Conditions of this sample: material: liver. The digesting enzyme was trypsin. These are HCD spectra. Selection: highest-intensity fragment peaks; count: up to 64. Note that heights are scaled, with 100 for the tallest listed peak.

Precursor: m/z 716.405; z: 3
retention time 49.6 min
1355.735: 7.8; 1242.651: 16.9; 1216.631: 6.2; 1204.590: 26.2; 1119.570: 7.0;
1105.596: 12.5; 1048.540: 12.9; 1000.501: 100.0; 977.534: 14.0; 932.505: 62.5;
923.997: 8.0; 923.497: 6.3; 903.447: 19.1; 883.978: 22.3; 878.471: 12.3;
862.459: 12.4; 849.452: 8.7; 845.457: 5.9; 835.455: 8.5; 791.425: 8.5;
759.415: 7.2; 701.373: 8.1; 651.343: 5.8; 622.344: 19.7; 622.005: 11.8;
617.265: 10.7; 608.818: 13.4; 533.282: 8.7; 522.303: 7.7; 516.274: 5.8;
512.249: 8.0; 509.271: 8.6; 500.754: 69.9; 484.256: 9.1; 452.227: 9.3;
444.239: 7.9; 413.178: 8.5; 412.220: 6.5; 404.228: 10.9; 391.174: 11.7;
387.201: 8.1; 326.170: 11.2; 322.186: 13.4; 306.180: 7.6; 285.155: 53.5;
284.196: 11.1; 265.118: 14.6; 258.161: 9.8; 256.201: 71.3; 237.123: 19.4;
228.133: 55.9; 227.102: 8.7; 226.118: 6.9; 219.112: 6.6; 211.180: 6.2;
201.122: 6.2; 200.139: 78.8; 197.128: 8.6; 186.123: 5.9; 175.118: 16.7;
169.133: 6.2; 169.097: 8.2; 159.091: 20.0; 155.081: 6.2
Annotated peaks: 175.118: y1 +R, 522.303: y4 +YLA, 651.343: y5 +E, 878.471: y7 +NL, 977.534: y8 +V, 1105.596: y9 +Q, 1242.651: y10 +H, 1355.735: y11 +I, 835.455: y15^2, 883.978: y16^2 +P, 932.505: y17^2 +P, 622.005: y17^3, 284.196: b2 +[Carbamidomethyl]-II, 923.497: y17-18^2, 923.997: y17-17^2, 256.201: a2, 412.220: int PGSGI, 509.271: int PPGSGI, 622.344: y17^3 M+1
Suggested sequence: [Carbamidomethyl]-IIPPGSGIIHQVNLEYLAR - favoured, 70% / other - outside chance, 30%
Observed mass: 2146.193 Da